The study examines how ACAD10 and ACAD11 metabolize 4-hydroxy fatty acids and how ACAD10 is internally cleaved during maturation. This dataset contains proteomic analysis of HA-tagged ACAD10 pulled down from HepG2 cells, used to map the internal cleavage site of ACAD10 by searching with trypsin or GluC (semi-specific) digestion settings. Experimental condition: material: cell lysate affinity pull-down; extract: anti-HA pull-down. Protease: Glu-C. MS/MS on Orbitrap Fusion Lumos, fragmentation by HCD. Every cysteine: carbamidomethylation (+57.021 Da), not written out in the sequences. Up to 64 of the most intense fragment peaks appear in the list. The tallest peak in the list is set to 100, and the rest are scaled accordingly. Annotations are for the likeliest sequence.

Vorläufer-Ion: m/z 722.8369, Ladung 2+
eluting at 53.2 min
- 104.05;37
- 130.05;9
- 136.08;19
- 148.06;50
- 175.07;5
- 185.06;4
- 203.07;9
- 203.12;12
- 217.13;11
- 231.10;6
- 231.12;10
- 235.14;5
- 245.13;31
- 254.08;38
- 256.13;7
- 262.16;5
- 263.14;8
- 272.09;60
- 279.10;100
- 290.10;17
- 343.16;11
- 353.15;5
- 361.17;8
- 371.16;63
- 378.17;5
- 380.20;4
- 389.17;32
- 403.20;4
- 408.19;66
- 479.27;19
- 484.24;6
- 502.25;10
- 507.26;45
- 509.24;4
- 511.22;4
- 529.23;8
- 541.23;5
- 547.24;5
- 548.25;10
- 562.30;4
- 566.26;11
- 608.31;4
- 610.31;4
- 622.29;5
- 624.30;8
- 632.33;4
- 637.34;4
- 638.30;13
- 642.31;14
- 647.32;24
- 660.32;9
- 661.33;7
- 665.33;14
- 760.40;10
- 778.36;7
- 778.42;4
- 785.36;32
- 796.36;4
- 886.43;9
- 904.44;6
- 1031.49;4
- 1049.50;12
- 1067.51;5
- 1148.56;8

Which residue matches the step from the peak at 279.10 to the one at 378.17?
The separation is 99.07, consistent with valine (V) at residue mass 99.07.

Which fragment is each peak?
[(148.06, "y1 +E"), (279.10, "y2 +M"), (378.17, "y3 +V"), (541.23, "y4 +Y"), (785.36, "y6 +PF"), (203.07, "b2 +DS"), (290.10, "b3 +S"), (389.17, "b4 +V"), (502.25, "b5 +I"), (660.32, "b7 +GT"), (904.44, "b9 +PF"), (1067.51, "b10 +Y"), (130.05, "y1-H2O"), (185.06, "b2-H2O"), (272.09, "b3-H2O"), (371.16, "b4-H2O"), (484.24, "b5-H2O"), (642.31, "b7-H2O"), (886.43, "b9-H2O"), (1049.50, "b10-H2O"), (1148.56, "b11-H2O"), (175.07, "a2"), (361.17, "a4"), (632.33, "a7"), (203.12, "int(VM-CO)"), (217.13, "int(PF-CO)"), (231.12, "int(VM)"), (235.14, "int(YV-CO)"), (245.13, "int(PF)"), (256.13, "int(GTP)"), (263.14, "int(YV)"), (403.20, "int(GTPF)"), (408.19, "int(PFY)"), (507.26, "int(PFYV)"), (509.24, "int(TPFY)"), (638.30, "int(PFYVM)"), (104.05, "immonium M"), (136.08, "immonium Y")]

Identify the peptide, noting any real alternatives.
DSSVIGTPFYVME
Est. probability: 0.99

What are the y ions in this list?
y1, y2, y3, y4 and y6.

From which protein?
Acyl-CoA dehydrogenase family member 10 (ACAD10, Q6JQN1), residues 352 to 364.

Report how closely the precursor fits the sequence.
Referenced to the computed m/z of 722.8369, the error is 0.0 ppm.